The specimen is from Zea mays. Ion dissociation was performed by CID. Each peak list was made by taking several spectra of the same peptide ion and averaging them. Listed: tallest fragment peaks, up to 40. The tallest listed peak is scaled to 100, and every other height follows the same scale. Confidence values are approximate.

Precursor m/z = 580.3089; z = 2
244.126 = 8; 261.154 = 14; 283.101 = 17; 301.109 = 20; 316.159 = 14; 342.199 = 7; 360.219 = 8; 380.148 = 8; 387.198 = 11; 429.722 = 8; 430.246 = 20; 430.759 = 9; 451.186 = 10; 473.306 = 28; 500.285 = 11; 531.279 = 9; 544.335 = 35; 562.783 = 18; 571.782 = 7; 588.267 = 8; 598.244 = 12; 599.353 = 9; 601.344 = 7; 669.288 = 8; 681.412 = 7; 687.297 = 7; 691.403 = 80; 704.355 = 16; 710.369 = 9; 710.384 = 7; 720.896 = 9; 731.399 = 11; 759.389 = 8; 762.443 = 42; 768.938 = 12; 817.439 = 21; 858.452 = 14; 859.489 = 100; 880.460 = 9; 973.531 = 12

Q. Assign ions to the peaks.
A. 261.15 -> y(2) +NK | 360.22 -> y(3) +V | 473.31 -> y(4) +L | 544.34 -> y(5) +A | 691.40 -> y(6) +F | 762.44 -> y(7) +A | 859.49 -> y(8) +P | 430.25 -> y(8)^2+ | 973.53 -> y(9) +N | 301.11 -> b(3) +EGN | 687.30 -> b(7) | 244.13 -> y(2)-17 | 283.10 -> b(3)-18 | 380.15 -> b(4)-18 | 451.19 -> b(5)-18 | 598.24 -> b(6)-18 | 669.29 -> b(7)-18 | 571.78 -> p-17^2+ | 316.16 -> int. PAF | 387.20 -> int. PAFA | 500.29 -> int. PAFAL | 599.35 -> int. PAFALV

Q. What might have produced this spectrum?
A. EGNPAFALVNK
Est. probability: 99%